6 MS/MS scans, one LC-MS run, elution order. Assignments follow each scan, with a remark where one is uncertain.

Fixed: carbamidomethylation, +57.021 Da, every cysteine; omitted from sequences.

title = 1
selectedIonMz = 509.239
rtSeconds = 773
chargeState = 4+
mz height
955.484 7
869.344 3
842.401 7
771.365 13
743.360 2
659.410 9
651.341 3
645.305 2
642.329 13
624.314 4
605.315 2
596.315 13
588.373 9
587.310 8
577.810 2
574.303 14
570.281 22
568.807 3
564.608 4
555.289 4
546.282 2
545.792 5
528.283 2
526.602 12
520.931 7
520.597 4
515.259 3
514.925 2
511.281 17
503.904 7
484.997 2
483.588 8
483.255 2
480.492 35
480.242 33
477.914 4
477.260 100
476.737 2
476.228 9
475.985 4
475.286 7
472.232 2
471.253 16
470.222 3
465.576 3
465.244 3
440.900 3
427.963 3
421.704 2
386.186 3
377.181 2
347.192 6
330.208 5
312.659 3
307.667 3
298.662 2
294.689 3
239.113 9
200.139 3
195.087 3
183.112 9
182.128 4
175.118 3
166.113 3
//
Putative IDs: no peptide assigned
Measured neutral mass: 2032.927 Da

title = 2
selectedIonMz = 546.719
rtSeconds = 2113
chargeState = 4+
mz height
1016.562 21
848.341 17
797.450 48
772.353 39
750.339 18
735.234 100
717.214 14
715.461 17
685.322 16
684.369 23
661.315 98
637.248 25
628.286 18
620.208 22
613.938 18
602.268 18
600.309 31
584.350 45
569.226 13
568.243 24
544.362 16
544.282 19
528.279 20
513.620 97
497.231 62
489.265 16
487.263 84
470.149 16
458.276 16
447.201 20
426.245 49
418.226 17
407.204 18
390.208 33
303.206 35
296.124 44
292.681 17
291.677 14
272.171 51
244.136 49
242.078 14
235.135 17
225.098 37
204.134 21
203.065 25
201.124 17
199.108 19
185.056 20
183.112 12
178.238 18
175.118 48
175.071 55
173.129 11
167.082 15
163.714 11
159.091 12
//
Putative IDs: unidentified
Measured neutral mass: 2182.847 Da

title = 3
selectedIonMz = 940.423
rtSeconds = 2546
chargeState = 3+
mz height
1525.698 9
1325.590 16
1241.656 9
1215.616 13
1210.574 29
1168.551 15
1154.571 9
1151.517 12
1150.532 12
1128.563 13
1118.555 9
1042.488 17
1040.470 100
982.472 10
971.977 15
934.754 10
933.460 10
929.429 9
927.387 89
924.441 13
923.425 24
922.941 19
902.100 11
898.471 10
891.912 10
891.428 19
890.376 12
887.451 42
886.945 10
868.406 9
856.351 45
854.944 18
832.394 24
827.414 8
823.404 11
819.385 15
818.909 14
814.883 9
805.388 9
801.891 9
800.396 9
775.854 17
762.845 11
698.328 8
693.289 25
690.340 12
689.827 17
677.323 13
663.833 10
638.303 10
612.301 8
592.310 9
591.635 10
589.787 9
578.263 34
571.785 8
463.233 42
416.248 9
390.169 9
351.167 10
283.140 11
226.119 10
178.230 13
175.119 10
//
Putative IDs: no reliable match
Measured neutral mass: 2818.247 Da

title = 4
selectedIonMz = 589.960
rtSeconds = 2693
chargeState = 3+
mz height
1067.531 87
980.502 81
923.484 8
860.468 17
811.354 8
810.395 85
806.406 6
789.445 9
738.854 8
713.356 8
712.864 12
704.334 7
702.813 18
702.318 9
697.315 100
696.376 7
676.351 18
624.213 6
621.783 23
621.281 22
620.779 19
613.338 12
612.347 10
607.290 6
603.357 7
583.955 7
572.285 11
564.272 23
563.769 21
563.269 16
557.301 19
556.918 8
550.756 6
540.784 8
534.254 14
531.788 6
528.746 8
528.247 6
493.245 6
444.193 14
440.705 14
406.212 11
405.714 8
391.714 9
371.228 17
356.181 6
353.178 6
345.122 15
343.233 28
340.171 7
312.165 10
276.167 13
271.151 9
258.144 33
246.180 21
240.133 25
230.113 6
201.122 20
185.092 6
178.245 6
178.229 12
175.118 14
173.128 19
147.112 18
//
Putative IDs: {"RNS(+79.97)ADKGVALSLDDVK": "very strong, 98%"}
Cleavages seen: 7 of 15
Measured neutral mass: 1766.858 Da
Assigned peaks:
147.112,y1+
246.180,y2+
271.151,b2+
340.171,b3-H3PO4+
356.181,b7-H3PO4++
405.714,b8-H3PO4++
557.301,precursor-H3PO4+++
572.285,y5-NH3+
583.955,precursor-H2O+++
624.213,b5+
676.351,y6+
704.334,b13++
712.864,b14-H3PO4++
860.468,y8+
Probably mixed in: ISGLIYEETR (2+, m/z 590.81): y1+ 175.118, b2+ 201.122, b3+ 258.144, y2+ 276.167, b4+ 371.228, y4+ 534.254, y5+ 697.315, y6+ 810.395, y7+ 923.484, y8+ 980.502, y9+ 1067.531

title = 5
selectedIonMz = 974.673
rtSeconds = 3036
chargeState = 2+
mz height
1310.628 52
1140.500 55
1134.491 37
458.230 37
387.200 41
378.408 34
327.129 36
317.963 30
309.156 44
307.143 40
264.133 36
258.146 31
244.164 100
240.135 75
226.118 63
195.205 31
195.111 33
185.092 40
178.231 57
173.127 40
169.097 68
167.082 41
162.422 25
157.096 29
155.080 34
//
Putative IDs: not identified
Measured neutral mass: 1947.331 Da

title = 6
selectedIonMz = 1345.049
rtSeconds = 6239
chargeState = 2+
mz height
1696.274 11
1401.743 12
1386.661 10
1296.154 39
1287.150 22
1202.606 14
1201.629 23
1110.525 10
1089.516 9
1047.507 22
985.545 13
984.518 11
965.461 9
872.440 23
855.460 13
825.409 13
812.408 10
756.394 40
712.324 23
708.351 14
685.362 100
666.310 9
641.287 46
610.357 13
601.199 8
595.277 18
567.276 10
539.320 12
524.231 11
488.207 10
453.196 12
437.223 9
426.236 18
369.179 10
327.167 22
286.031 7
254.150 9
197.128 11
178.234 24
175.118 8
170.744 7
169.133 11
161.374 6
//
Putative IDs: no peptide assigned
Measured neutral mass: 2688.083 Da

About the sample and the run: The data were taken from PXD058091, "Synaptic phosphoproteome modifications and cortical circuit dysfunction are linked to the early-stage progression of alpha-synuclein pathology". The sample comes from Mus musculus. Sample details: strain: C57; material: sensorimotor cortex homogenate; treatment: alpha-synuclein preformed fibrils; time: 3 months post-injection; extract: phosphopeptide enrichment (PolyMAC). Proteins were cut into peptides with trypsin. Spectra from Orbitrap Fusion Lumos, fragmentation method HCD.